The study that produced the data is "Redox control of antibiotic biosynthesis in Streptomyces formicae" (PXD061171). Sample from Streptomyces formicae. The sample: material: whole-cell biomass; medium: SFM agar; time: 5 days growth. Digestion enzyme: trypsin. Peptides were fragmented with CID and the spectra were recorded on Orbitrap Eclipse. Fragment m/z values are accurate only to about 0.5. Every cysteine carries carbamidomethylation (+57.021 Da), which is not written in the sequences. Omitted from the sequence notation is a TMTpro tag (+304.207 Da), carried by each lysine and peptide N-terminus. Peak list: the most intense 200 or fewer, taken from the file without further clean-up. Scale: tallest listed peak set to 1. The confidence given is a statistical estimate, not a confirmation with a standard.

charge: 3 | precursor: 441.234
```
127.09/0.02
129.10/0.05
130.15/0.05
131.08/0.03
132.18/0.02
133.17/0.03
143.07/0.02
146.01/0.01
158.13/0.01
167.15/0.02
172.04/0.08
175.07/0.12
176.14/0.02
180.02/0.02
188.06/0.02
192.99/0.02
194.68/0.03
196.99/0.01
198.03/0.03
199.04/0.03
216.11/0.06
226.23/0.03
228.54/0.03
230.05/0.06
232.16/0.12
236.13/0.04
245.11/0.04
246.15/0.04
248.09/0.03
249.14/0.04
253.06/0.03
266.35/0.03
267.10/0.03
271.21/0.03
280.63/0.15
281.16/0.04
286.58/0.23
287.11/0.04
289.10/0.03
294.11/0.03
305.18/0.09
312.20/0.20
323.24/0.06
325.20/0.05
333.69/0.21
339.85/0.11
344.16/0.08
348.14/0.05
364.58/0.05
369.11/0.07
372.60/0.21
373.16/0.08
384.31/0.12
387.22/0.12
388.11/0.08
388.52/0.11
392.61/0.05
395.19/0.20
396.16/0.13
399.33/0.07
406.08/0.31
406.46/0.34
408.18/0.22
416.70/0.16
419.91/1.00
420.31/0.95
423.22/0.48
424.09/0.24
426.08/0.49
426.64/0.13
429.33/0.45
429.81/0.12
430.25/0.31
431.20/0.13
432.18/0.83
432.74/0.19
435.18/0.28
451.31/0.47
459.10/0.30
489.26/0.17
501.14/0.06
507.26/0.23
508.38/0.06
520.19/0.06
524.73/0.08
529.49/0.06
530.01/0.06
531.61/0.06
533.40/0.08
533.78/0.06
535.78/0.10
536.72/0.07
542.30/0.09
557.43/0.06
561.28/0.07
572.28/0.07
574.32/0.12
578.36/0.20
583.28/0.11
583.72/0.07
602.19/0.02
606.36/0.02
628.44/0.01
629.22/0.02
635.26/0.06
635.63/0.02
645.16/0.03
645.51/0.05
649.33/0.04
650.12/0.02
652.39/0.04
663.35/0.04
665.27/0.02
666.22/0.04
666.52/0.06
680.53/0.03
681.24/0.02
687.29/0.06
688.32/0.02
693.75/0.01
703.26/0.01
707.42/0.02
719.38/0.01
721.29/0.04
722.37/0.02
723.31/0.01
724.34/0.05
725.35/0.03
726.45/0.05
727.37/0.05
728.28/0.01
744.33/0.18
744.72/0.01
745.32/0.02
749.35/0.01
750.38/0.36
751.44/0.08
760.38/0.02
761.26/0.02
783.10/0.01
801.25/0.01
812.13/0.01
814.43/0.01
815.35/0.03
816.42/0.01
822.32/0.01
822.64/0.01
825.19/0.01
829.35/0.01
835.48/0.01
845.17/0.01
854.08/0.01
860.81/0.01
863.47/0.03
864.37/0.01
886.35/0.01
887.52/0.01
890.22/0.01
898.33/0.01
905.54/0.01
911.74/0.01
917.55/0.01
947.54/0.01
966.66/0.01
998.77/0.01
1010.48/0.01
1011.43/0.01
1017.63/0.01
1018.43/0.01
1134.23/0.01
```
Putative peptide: TTAGDIM(ox)HR (prob. 99%)
Modifications: oxidation on M7 | Molecular formula: C48[13C]7H93N15[15N]2O18S | Theoretical neutral mass: 1320.6781 Da | Cleavages seen: 7 of 8
Fragment ions: 432.18 (b6++) | 423.22 (b6-H2O++) | 750.38 (b5+) | 459.10 (y3+) | 435.18 (prec-H2O+++) | 507.26 (b2+) | 286.58 (y4++) | 408.18 (y7++) | 372.60 (y6++) | 578.36 (b3+) | 312.20 (y2+) | 744.33 (y6+) | 489.26 (b2-H2O+) | 574.32 (b8++) | 175.07 (y1+) | 751.44 (b5+ isotope) | 344.16 (y5++) | 572.28 (y4+) | 508.38 (b2+ isotope) | 687.29 (y5+) | 635.26 (b4+) | 294.11 (y2-H2O+) | 863.47 (b6+) | 815.35 (y7+) | 688.32 (y5+ isotope) | 816.42 (y7+ isotope) | 864.37 (b6+ isotope)